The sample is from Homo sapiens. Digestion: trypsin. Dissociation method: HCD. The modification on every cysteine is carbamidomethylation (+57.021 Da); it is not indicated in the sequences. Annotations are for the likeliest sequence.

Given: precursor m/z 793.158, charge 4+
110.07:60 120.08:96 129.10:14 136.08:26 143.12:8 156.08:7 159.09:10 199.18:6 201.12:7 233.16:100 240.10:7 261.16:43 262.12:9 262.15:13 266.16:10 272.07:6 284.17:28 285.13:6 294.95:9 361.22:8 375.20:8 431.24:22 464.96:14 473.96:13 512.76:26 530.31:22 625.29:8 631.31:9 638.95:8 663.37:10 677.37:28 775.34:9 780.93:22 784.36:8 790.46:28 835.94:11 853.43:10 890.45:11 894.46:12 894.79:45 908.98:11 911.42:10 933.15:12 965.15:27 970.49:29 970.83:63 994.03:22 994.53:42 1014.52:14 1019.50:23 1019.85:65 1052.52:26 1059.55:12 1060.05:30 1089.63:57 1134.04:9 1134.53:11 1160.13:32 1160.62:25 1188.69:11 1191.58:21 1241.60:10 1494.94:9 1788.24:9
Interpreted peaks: Imm-H at 110.07, Imm-F at 120.08, y1-H2O at 129.10, Imm-W at 159.09, int(SL) at 201.12, a2 at 233.16, b2 at 261.16, int(FN) at 262.12, y2-H2O at 266.16, y2 at 284.17, int(FH) at 285.13, b3 at 375.20, y3 at 431.24, y4 at 530.31, y10++ at 663.37, y5 at 677.37, y6 at 790.46, y13-NH3++ at 835.94, y22+++ at 894.46, y14++ at 908.98, y24+++ at 970.49, y24+++ isotope at 970.83, y16++ at 994.03, y16++ isotope at 994.53, y25+++ at 1019.50, b9 at 1052.52, y17++ at 1059.55, y8 at 1089.63, b19++ at 1134.04, y9 at 1188.69
Possible peptides:
- IFNNPEHSLMGLEQFSHVWILFVFHK (prob. 0.99)
Mods: none
Chemical formula: C152H217N37O36S
Share of listed intensity explained: 60%
From protein: tRNA (adenine(37)-N6)-methyltransferase (TRMO, Q9BU70)
Residues the ladder does not order: P5-L9, G11-L12, E13-S16, H25-K26